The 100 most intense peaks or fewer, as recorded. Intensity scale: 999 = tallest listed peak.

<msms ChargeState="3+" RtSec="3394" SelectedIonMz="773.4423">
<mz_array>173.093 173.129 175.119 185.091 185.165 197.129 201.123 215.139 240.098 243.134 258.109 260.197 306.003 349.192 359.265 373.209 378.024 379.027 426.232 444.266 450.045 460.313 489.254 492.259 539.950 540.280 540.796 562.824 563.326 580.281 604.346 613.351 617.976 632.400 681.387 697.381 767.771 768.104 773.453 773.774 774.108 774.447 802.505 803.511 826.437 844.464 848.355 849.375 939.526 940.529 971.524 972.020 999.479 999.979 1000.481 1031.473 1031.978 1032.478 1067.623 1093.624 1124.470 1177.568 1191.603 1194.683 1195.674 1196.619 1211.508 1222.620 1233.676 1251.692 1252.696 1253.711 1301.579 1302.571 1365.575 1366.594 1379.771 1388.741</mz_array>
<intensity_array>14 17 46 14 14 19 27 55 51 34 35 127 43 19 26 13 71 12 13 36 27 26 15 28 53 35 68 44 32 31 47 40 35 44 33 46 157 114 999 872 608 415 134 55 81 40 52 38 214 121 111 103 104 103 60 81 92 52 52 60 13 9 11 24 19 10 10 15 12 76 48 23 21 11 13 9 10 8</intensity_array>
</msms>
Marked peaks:
y2+: 260.197
y3+: 359.265
y4+: 460.313
y6+: 632.400
y8+: 802.505
y10+: 1093.624
y11+: 1194.683
y12+: 1251.692
b2+: 243.134
b7+: 826.437
b8+: 939.526
b9+: 1067.623
b10++: 562.824
b11++: 613.351
b12+: 1388.741
y12-H2O+: 1233.676
y13-H2O++: 681.387
b11-H2O++: 604.346
b18-H2O++: 971.524
a2+: 215.139
precursor-NH3+++: 767.771
int TA: 173.093
int TV-CO: 173.129
int TV: 201.123
int TATV: 373.209
b10++ isotope: 563.326
precursor-NH3+++ isotope: 768.104
y8+ isotope: 803.511
b8+ isotope: 940.529
b18-H2O++ isotope: 972.020
y12+ isotope: 1252.696
Interpretation: EIIREQGLKGTYQGLTATVLK
Conf.: very strong
PTMs: none
Elemental formula: C103H176N28O32
Theoretical neutral mass: 2317.3005 Da
Explained intensity: 31%
Protein: Tricarboxylate transport protein, mitochondrial (Slc25a1, Q8JZU2)
Protein positions: 170-190
Neutral mass: 2317.305 Da
Likely co-fragmented peptide: EQPPRFAQPGSFEYEYAM[Oxidation]R, charge 3, m/z 773.69; its peaks: y1+ 175.119, b2+ 258.109, y6+ 848.355, y8+ 1124.470, y9+ 1211.508, y11+ 1365.575

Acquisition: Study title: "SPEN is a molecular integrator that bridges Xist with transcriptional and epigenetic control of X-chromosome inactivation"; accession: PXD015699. The biological source of the sample is Mus musculus. Proteins were subjected to digestion with trypsin. These are HCD spectra acquired on Q Exactive HF-X.